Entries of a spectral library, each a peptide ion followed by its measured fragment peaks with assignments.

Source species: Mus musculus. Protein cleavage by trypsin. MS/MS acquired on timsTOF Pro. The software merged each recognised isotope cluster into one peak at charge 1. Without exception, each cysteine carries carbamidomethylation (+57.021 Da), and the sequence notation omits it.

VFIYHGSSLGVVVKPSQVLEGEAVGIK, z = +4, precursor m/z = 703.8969
Mz=216.063 | relInt=13
Mz=260.197 | relInt=11 | ann=y(2)
Mz=314.155 | relInt=16
Mz=351.135 | relInt=14
Mz=396.227 | relInt=13
Mz=412.218 | relInt=21 | ann=PSQV internal
Mz=414.216 | relInt=14 | ann=IYH internal
Mz=415.231 | relInt=26
Mz=416.276 | relInt=25
Mz=423.234 | relInt=16
Mz=453.224 | relInt=13
Mz=459.216 | relInt=14
Mz=470.276 | relInt=20
Mz=483.258 | relInt=14
Mz=489.329 | relInt=11
Mz=507.792 | relInt=14 | ann=y(10)^2
Mz=521.776 | relInt=12
Mz=523.300 | relInt=12 | ann=b(4)
Mz=528.290 | relInt=15
Mz=540.311 | relInt=16
Mz=543.247 | relInt=14
Mz=562.822 | relInt=15 | ann=y(11)-H2O^2
Mz=620.337 | relInt=15
Mz=630.338 | relInt=16 | ann=b(12)^2
Mz=640.238 | relInt=20
Mz=644.337 | relInt=25
Mz=663.865 | relInt=27 | ann=y(13)^2
Mz=673.297 | relInt=15
Mz=673.386 | relInt=100 | ann=y(7)
Mz=680.307 | relInt=15
Mz=696.385 | relInt=16
Mz=717.376 | relInt=26 | ann=b(6)
Mz=772.421 | relInt=19
Mz=774.377 | relInt=19
Mz=784.449 | relInt=19
Mz=793.371 | relInt=12
Mz=795.458 | relInt=21
Mz=802.431 | relInt=92 | ann=y(8)
Mz=804.410 | relInt=40 | ann=b(7)
Mz=815.413 | relInt=16
Mz=818.368 | relInt=13
Mz=824.435 | relInt=12
Mz=864.434 | relInt=15
Mz=873.424 | relInt=22 | ann=b(8)-H2O
Mz=883.480 | relInt=13
Mz=886.459 | relInt=28
Mz=891.438 | relInt=18 | ann=b(8)
Mz=893.447 | relInt=14
Mz=894.515 | relInt=13
Mz=907.446 | relInt=13
Mz=914.482 | relInt=24
Mz=915.519 | relInt=62 | ann=y(9)
Mz=1005.521 | relInt=18
Mz=1039.540 | relInt=26
Mz=1061.548 | relInt=32 | ann=b(10)
Mz=1063.545 | relInt=13
Mz=1068.466 | relInt=26
Mz=1160.603 | relInt=26 | ann=b(11)
Mz=1259.692 | relInt=13 | ann=b(12)
Mz=1406.682 | relInt=90
Mz=1454.820 | relInt=40 | ann=y(14)
Mz=1553.918 | relInt=19 | ann=y(15)
Mz=1798.991 | relInt=42 | ann=b(17)
Mz=1849.084 | relInt=11
Conf.: confident, 99%

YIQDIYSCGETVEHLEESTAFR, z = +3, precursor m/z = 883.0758
Mz=249.155 | relInt=12
Mz=322.188 | relInt=9 | ann=y(2)
Mz=365.217 | relInt=6
Mz=367.663 | relInt=9
Mz=392.175 | relInt=6
Mz=406.210 | relInt=7
Mz=502.263 | relInt=9
Mz=504.216 | relInt=8
Mz=516.250 | relInt=9
Mz=520.242 | relInt=47 | ann=b(4)
Mz=520.280 | relInt=13
Mz=528.357 | relInt=7
Mz=533.194 | relInt=8
Mz=547.258 | relInt=8
Mz=552.787 | relInt=13
Mz=603.769 | relInt=8
Mz=633.323 | relInt=46 | ann=b(5)
Mz=652.818 | relInt=9
Mz=676.001 | relInt=11
Mz=709.844 | relInt=7 | ann=y(12)^2
Mz=739.377 | relInt=8
Mz=748.311 | relInt=14
Mz=774.373 | relInt=7 | ann=y(13)^2
Mz=791.026 | relInt=21 | ann=y(20)^3
Mz=802.871 | relInt=8 | ann=y(14)^2
Mz=803.881 | relInt=10
Mz=824.340 | relInt=10
Mz=829.051 | relInt=13
Mz=832.126 | relInt=7
Mz=855.091 | relInt=8
Mz=869.055 | relInt=10
Mz=884.765 | relInt=14
Mz=904.917 | relInt=7 | ann=b(15)^2
Mz=926.420 | relInt=16 | ann=y(16)^2
Mz=976.539 | relInt=18
Mz=986.907 | relInt=8
Mz=997.990 | relInt=8
Mz=1028.651 | relInt=10
Mz=1092.501 | relInt=7
Mz=1100.523 | relInt=7
Mz=1121.995 | relInt=36 | ann=y(19)^2
Mz=1122.514 | relInt=16
Mz=1124.041 | relInt=7
Mz=1124.513 | relInt=8
Mz=1127.040 | relInt=13
Mz=1136.047 | relInt=8
Mz=1137.526 | relInt=8
Mz=1177.519 | relInt=9 | ann=y(20)-NH3^2
Mz=1178.508 | relInt=6
Mz=1179.052 | relInt=7
Mz=1187.515 | relInt=8
Mz=1188.077 | relInt=9
Mz=1205.133 | relInt=11
Mz=1242.589 | relInt=6 | ann=y(21)^2
Mz=1247.569 | relInt=15
Mz=1852.829 | relInt=37
Mz=2015.884 | relInt=100
Mz=2353.046 | relInt=27 | ann=y(20)-H2O
Mz=2371.064 | relInt=37 | ann=y(20)
Mz=2373.030 | relInt=24
Mz=2411.225 | relInt=15
Mz=2602.205 | relInt=8
Mz=2630.158 | relInt=7
Mz=2645.159 | relInt=23
Conf.: confident, 99%

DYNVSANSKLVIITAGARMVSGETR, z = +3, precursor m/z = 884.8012
Mz=281.103 | relInt=1
Mz=301.147 | relInt=2
Mz=360.152 | relInt=2 | ann=SANS internal
Mz=393.137 | relInt=13 | ann=b(3)
Mz=405.175 | relInt=1
Mz=492.212 | relInt=5 | ann=b(4)
Mz=513.229 | relInt=1
Mz=533.223 | relInt=1
Mz=551.243 | relInt=1
Mz=567.791 | relInt=2 | ann=y(11)^2
Mz=597.341 | relInt=1
Mz=614.247 | relInt=1
Mz=650.273 | relInt=2 | ann=b(6)
Mz=668.712 | relInt=2
Mz=682.381 | relInt=1
Mz=683.696 | relInt=1
Mz=692.057 | relInt=2
Mz=692.728 | relInt=1
Mz=698.453 | relInt=1
Mz=700.401 | relInt=2
Mz=754.431 | relInt=2
Mz=769.490 | relInt=1
Mz=779.753 | relInt=1
Mz=786.424 | relInt=1 | ann=b(15)-H2O^2
Mz=787.091 | relInt=1
Mz=788.073 | relInt=1
Mz=793.112 | relInt=2
Mz=879.133 | relInt=3 | ann=p-NH3^3
Mz=946.543 | relInt=2
Mz=982.059 | relInt=1
Mz=985.051 | relInt=2
Mz=985.530 | relInt=1
Mz=1016.545 | relInt=1
Mz=1029.061 | relInt=1 | ann=y(20)-NH3^2
Mz=1081.095 | relInt=33 | ann=y(21)^2
Mz=1082.619 | relInt=2
Mz=1117.538 | relInt=1 | ann=y(11)-NH3
Mz=1130.622 | relInt=11 | ann=y(22)^2
Mz=1132.113 | relInt=1
Mz=1189.112 | relInt=2 | ann=b(23)^2
Mz=1190.601 | relInt=2
Mz=1348.688 | relInt=2 | ann=y(13)
Mz=1461.798 | relInt=5 | ann=y(14)
Mz=1560.856 | relInt=5 | ann=y(15)
Mz=1563.854 | relInt=3
Mz=1673.932 | relInt=11 | ann=y(16)
Mz=1802.008 | relInt=4 | ann=y(17)
Mz=1889.070 | relInt=7 | ann=y(18)
Mz=2003.105 | relInt=15 | ann=y(19)
Mz=2059.124 | relInt=3
Mz=2074.149 | relInt=18 | ann=y(20)
Mz=2143.184 | relInt=2 | ann=y(21)-H2O
Mz=2145.135 | relInt=4
Mz=2155.135 | relInt=1
Mz=2161.177 | relInt=15 | ann=y(21)
Mz=2374.274 | relInt=14 | ann=y(23)
Mz=2536.344 | relInt=7
Mz=2547.329 | relInt=4
Mz=2637.376 | relInt=2
Mz=2652.383 | relInt=100 | ann=p
Conf.: confident, 99%